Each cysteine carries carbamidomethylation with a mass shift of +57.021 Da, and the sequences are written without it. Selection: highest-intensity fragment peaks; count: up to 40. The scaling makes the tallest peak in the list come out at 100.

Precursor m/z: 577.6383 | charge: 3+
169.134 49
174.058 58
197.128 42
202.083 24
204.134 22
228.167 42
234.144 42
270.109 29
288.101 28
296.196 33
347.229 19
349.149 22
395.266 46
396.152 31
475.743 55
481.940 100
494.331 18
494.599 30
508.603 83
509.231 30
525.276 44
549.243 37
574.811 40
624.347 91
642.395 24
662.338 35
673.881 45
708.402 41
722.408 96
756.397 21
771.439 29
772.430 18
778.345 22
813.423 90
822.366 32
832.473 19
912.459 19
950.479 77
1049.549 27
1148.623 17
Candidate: [+42.0106]-MNPVVVVHGGGASHISK
Confidence in the match: 99%
Formula: C75H123N23O22S
Calculated mass: 1729.8934 Da
Precursor error: -0.2 ppm
Explained intensity: 64%
Bond coverage: 11 of 16
Neutral mass: 1729.893 Da
Fragment matches: [(169.134, "internal PV-CO"), (174.058, "b1"), (197.128, "internal PV"), (234.144, "y2"), (288.101, "b2"), (296.196, "internal PVV"), (347.229, "y3"), (395.266, "internal PVVV"), (475.743, "y10(2+)"), (481.940, "y15(3+)"), (494.331, "internal PVVVV"), (525.276, "y11(2+)"), (574.811, "y12(2+)"), (624.347, "y13(2+)"), (673.881, "y14(2+)"), (722.408, "y15(2+)"), (756.397, "y8"), (813.423, "y9"), (950.479, "y10"), (1049.549, "y11"), (1148.623, "y12")]

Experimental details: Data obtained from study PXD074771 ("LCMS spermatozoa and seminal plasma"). Derived from Equus caballus. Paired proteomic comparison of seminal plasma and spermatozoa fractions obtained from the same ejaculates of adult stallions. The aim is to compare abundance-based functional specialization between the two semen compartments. Experimental condition: material: seminal plasma. Proteins were subjected to digestion with trypsin. Acquired on Q Exactive HF with HCD.